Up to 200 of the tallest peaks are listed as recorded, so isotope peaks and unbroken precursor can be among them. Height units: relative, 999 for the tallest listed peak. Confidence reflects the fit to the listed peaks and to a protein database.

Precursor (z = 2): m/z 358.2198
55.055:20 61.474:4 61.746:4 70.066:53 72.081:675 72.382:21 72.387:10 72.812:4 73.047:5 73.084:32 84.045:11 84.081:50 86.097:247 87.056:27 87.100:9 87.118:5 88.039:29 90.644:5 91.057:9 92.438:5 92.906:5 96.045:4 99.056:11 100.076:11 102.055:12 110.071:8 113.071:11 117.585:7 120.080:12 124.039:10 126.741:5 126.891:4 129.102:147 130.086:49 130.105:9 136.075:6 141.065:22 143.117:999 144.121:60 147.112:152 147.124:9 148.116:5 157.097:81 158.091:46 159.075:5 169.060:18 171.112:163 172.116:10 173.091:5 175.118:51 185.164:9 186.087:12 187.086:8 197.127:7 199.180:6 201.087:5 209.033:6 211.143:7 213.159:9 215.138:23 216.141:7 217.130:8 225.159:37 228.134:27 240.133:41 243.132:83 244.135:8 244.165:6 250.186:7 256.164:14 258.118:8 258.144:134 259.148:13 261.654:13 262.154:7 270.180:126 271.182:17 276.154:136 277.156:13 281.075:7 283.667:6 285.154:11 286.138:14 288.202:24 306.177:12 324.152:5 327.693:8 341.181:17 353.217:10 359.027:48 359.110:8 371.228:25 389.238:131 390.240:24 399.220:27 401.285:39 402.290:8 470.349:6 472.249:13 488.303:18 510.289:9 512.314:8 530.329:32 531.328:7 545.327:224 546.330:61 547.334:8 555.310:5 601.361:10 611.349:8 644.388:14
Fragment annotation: 147.11 y1, 276.15 y2, 389.24 y3, 488.30 y4, 545.33 y5, 644.39 y6, 171.11 b2, 228.13 b3, 129.10 y1-H2O, 130.09 y1-NH3, 258.14 y2-H2O, 371.23 y3-H2O, 143.12 a2, 157.10 internal VG, 185.16 internal VL-CO, 213.16 internal VL, 215.14 internal LE-CO, 243.13 internal LE, 256.16 internal VGV, 270.18 internal GVL, 399.22 internal GVLE, 72.08 imm. V, 84.05 imm. E-H2O, 84.08 imm. K-NH3, 86.10 imm. L/I, 102.06 imm. E, 87.10 imm. L/I M+1, 130.11 y1-H2O M+1, 144.12 a2 M+1, 148.12 y1 M+1, 172.12 b2 M+1, 216.14 internal LE-CO M+1, 244.14 internal LE M+1, 259.15 y2-H2O M+1, 271.18 internal GVL M+1, 277.16 y2 M+1, 390.24 y3 M+1, 546.33 y5 M+1, 547.33 y5 M+2
Best hit: AVGVLEK
Assignment confidence: 0.99
Precursor mass error: -3.5 ppm
Intensity explained: 80%
Protein: OsmC family protein (NITMOv2_0455, A0A0K2G7D7)
Residues: 87-93
Taxon: Nitrospira moscoviensis
Neutral mass: 714.425 Da
Residues the ladder does not order: none

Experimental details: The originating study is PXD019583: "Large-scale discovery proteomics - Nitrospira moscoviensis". organism=Nitrospira moscoviensis. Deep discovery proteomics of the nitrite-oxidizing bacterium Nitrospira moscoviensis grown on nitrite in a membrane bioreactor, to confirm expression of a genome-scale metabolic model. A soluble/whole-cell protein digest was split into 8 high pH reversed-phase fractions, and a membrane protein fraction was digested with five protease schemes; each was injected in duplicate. The peptides come from proteins digested with trypsin. Acquisition instrument: Q Exactive.